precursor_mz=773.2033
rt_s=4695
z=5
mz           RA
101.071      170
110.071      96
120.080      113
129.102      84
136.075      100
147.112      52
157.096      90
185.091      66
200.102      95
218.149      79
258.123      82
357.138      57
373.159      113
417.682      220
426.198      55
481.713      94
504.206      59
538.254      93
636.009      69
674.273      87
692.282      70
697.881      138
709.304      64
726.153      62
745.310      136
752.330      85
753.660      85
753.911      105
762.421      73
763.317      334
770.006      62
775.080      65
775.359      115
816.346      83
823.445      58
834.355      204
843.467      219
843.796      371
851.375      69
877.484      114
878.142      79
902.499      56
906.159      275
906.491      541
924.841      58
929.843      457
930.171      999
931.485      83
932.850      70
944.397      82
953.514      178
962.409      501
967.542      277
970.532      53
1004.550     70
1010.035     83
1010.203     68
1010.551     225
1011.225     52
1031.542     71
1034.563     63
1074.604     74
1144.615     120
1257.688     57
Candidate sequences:
  SPGDFTSAAQLASTPFHKLPVESVHILEDKENVVAK, probability 98%
Modifications: none; Elemental formula: C173H273N45O55; Share of listed intensity explained: 72%; Bonds covered: 19 of 35; Species: Homo sapiens; Order not shown by the fragments: S1-P2, G3-D4, T6-S7, S13-T14, P15-K18, P20-V24, D29-V34
What each peak is:
- Imm-Q, 101.071
- Imm-H, 110.071
- Imm-F, 120.080
- y1-H2O, 129.102
- y1, 147.112
- a2, 157.096
- b2, 185.091
- AQ internal, 200.102
- y2, 218.149
- b4, 357.138
- b5, 504.206
- y17^3, 636.009
- b7-H2O, 674.273
- b7, 692.282
- y12^2, 697.881
- b8-H2O, 745.310
- b8, 763.317
- b9-H2O, 816.346
- b9, 834.355
- y22^3, 843.467
- y22^3 M+1, 843.796
- y8, 902.499
- y24^3, 906.159
- y24^3 M+1, 906.491
- y25^3, 929.843
- y25^3 M+1, 930.171
- b10-H2O, 944.397
- y17^2, 953.514
- b10, 962.409
- y26^3, 967.542
- y18^2, 1010.035
- y27^3, 1010.203
- y9, 1031.542
- y10, 1144.615
- y11, 1257.688

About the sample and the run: The sample under study is from Homo sapiens. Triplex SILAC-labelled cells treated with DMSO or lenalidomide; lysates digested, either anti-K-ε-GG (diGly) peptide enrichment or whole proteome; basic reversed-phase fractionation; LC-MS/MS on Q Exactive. Sample details: extract: whole proteome; method: triplex SILAC (light/medium/heavy), basic reversed-phase fractionation, Q Exactive; silac mix: light lenalidomide 1 uM, medium lenalidomide 10 uM, heavy DMSO; fraction: 20. Protease for the digest: trypsin. Tandem mass spectra were obtained by HCD.